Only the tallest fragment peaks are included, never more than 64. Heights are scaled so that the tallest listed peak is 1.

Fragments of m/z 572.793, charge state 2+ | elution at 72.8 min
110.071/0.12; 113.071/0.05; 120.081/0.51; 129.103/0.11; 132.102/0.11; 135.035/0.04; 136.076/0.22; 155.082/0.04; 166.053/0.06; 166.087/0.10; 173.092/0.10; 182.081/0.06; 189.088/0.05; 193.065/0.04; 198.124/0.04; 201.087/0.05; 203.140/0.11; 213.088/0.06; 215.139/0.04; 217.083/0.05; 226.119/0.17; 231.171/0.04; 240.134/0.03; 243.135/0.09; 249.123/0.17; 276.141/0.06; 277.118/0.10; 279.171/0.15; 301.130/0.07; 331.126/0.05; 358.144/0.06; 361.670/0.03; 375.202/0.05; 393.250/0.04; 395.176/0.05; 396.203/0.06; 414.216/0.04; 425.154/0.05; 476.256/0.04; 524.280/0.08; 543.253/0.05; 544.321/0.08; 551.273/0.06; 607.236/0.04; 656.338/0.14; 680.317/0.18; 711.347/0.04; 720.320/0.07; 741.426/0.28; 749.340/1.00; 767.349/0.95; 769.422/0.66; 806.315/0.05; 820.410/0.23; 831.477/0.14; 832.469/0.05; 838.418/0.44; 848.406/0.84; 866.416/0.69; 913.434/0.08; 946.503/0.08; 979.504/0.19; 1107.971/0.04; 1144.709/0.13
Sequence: HYLHESVLF
Probability correct: 99%
Alternatives: -
Modifications: none; Elemental formula: C55H77N13O14; Intensity explained: 58%; Cleavages seen: 7 of 8; Protein's organism: Homo sapiens; Residues whose order the peaks leave open: H1-Y2
Fragment ions:
  749.340 b_6-H2O
  767.349 b_6
  848.406 b_7-H2O
  866.416 b_7
  120.081 imm(F)
  838.418 a_7
  136.076 imm(Y)
  979.504 b_8
  680.317 b_5
  279.171 y_2
  110.071 imm(H)
  166.087 y_1
  301.130 b_2
  551.273 b_4
  276.141 b_4++
  396.203 b_3-H2O
  189.088 int(ES-CO)
  217.083 int(ES)
  414.216 b_3

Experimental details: The sample was prepared from Homo sapiens. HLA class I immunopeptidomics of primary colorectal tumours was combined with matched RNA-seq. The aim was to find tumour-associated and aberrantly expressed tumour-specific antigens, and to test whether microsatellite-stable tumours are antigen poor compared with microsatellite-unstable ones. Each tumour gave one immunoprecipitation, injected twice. The sample: material: primary tumor tissue (large intestine); clinical group: colorectal adenocarcinoma; extract: HLA class I peptides (W6/32 immunoprecipitation). Enzyme: none (no digestion step). Mass spectrometer: Orbitrap Ascend.